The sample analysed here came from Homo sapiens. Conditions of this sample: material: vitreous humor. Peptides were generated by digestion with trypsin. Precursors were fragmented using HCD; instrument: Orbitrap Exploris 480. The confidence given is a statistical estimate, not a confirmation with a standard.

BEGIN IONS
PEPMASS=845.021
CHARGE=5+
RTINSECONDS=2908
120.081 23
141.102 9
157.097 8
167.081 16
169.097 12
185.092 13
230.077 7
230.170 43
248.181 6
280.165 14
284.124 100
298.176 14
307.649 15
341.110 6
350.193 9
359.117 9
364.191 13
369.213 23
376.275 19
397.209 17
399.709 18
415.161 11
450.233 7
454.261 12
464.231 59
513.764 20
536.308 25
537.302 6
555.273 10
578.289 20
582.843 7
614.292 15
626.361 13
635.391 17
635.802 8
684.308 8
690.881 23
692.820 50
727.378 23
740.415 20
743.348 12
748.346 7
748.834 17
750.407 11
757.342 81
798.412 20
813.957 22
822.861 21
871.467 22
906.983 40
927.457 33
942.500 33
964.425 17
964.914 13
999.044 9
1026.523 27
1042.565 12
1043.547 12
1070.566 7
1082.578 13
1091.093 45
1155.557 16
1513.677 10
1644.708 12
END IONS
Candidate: (tmt)-SHC(cam)IAEVENDEMPADLPSLAADFVESK(tmt)D(cam)VC(cam)K(tmt)
Match probability: 60%
Next best: (tmt)-SHC(cam)IAEVENDEMPADLPSLAADFVE(cam)SK(tmt)DVC(cam)K(tmt), 10%
These differ only in where the modification sits.
Assigned peaks (first sequence): y1 376.28 | y2 536.31 | y5++ 582.84 | y6++ 626.36 | y7++ 690.88 | y8++ 740.42 | y9++ 813.96 | y10++ 871.47 | y11++ 906.98 | y12++ 942.50 | y13++ 999.04 | y14++ 1042.57 | y15++ 1091.09 | b2 454.26 | b3 614.29 | b3++ 307.65 | b4 727.38 | b4++ 364.19 | b5 798.41 | b5++ 399.71 | b6 927.46 | b6++ 464.23 | b7 1026.52 | b7++ 513.76 | b8 1155.56 | b8++ 578.29 | b10++ 692.82 | b11 1513.68 | b11++ 757.34 | b12 1644.71 | b12++ 822.86 | b15++ 964.43 | y15-NH3++ 1082.58 | b10-NH3++ 684.31 | b11-H2O++ 748.35 | b11-NH3++ 748.83 | PA-CO internal 141.10 | PS-CO internal 157.10 | PS-H2O internal 167.08 | PA internal 169.10 | PS internal 185.09 | ND internal 230.08 | LPS-H2O internal 280.17 | PAD internal 284.12 | LPS internal 298.18 | END-H2O internal 341.11 | END internal 359.12 | PSLA internal 369.21 | PADL internal 397.21 | MPAD internal 415.16 | PSLAAD internal 555.27 | F immonium 120.08 | cleaved tag 230.17